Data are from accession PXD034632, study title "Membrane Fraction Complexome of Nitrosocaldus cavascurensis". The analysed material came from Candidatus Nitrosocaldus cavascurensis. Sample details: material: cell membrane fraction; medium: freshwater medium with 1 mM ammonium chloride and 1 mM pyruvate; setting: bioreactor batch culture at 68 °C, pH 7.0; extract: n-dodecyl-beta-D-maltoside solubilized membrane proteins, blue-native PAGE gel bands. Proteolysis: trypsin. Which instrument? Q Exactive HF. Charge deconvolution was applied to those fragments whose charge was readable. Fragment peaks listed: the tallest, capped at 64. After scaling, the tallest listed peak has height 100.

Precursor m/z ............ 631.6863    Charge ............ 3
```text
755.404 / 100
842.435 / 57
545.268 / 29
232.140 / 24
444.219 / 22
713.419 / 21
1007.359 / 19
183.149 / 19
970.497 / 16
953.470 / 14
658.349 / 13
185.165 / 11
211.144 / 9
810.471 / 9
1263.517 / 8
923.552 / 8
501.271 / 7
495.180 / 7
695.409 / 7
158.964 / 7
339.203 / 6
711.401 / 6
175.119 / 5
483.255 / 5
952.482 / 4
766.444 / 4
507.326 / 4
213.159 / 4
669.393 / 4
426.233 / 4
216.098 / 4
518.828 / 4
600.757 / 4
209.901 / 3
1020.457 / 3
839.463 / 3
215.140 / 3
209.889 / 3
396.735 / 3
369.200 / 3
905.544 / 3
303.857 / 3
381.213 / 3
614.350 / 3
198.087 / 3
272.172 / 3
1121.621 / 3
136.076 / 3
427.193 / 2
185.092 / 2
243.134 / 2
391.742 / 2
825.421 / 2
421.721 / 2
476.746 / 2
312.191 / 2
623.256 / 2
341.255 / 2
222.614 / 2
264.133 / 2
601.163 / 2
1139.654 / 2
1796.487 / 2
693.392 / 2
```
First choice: VLKVN(+0.98)GTPIQSPITPDGR - fairly confident
Mods: deamidation on N5
Elemental formula: C83H141N23O27
Calculated monoisotopic mass: 1892.0367 Da
Error: +0.2 ppm
Backbone bonds with an ion: 12 of 17
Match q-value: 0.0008
Protein match: YNCE-like beta-propeller domain-containing protein (NCAV_0415, A0A2K5APS5)
Residues whose order the peaks leave open: V1-L2, V4-T7, P15-D16
What each peak is: y1 (175.119) | int PI-CO (183.149) | int SP (185.092) | a2 (185.165) | int QS-H2O (198.087) | int PI (211.144) | b2 (213.159) | int IT (215.140) | int QS (216.098) | y4++ (222.614) | y2 (232.140) | y5-H2O++ (264.133) | int TPI (312.191) | int PIQ (339.203) | b3 (341.255) | y7-H2O++ (369.200) | b8-H2O++ (396.735) | y8++ (421.721) | int PIQS (426.233) | y4-NH3 (427.193) | y4 (444.219) | y9-H2O++ (476.746) | y5 (545.268) | y6 (658.349) | b7-H2O (695.409) | b7 (713.419) | y7 (755.404) | b8 (810.471) | y8 (842.435) | b9-H2O (905.544) | b9 (923.552) | y9-H2O (952.482) | y9-NH3 (953.470) | y9 (970.497) | b11-NH3 (1121.621)